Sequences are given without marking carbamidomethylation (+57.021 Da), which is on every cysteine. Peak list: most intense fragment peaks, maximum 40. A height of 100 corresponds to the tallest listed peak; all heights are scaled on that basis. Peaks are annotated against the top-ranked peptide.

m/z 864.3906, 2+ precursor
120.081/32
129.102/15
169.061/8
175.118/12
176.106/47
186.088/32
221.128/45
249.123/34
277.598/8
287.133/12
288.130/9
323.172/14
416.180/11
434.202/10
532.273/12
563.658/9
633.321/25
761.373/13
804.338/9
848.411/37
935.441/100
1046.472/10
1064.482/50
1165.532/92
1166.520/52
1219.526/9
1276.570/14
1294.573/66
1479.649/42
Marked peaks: immonium F at 120.081, GQ internal at 186.088, a2 at 221.128, b2 at 249.123, TGQ internal at 287.133, b3-18 at 288.130, b4 at 434.202, y4 at 532.273, y5 at 633.321, y6 at 761.373, y7 at 848.411, y8 at 935.441, y9-18 at 1046.472, y9 at 1064.482, y10 at 1165.532, y11-18 at 1276.570, y11 at 1294.573, y13 at 1479.649
Peptide call: FTGQETESSQTRDEL, probability 0.75
Measured neutral mass: 1726.767 Da

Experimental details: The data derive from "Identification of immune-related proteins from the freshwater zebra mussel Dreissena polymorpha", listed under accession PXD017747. Organism(s): Dreissena polymorpha. The protein sample was treated with trypsin for digestion. Instrument = Q Exactive HF.